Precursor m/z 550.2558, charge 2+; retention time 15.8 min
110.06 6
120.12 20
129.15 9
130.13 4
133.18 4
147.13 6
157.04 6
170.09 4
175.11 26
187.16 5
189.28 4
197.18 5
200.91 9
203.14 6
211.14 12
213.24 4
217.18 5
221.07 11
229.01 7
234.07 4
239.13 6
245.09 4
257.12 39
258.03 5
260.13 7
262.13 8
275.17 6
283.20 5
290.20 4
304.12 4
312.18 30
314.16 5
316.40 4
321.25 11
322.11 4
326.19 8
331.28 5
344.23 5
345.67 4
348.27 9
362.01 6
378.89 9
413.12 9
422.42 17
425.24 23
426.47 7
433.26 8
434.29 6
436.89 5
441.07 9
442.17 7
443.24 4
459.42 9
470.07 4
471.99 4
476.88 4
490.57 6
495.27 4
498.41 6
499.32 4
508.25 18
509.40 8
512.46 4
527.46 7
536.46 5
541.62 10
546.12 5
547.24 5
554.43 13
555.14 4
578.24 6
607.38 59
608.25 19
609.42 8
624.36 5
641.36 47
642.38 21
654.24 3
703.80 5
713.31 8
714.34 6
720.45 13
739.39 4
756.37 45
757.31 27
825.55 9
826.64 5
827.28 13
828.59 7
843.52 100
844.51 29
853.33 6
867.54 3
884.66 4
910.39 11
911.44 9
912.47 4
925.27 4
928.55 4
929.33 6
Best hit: (+27.99)-EVSDSEIHR
Certainty: likely
Measured neutral mass: 1098.497 Da
Assigned peaks: 843.52 y7, 641.36 y5, 756.37 y6, 257.12 b2, 312.18 y2, 844.51 y7 13C, 757.31 y6 13C, 175.11 y1, 425.24 y3, 642.38 y5 13C, 422.42 y7++, 554.43 y4, 321.25 y5++, 378.89 y6++, 441.07 b4-H2O, 326.19 b3-H2O, 110.06 immonium H, 239.13 b2-H2O, 546.12 b5, 344.23 b3, 624.36 y5-NH3, 739.39 y6-NH3

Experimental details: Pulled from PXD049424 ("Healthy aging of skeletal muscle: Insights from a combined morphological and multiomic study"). Source species: Homo sapiens. Experimental condition: material: skeletal muscle biopsy; clinical group: healthy (no neuromuscular disorder); extract: whole tissue protein lysate, tryptic digest. Peptides were produced with trypsin as the protease. Fragmentation was carried out by HCD, with Orbitrap Fusion Lumos as the instrument. The fragment scans are low resolution (about ±0.5 m/z).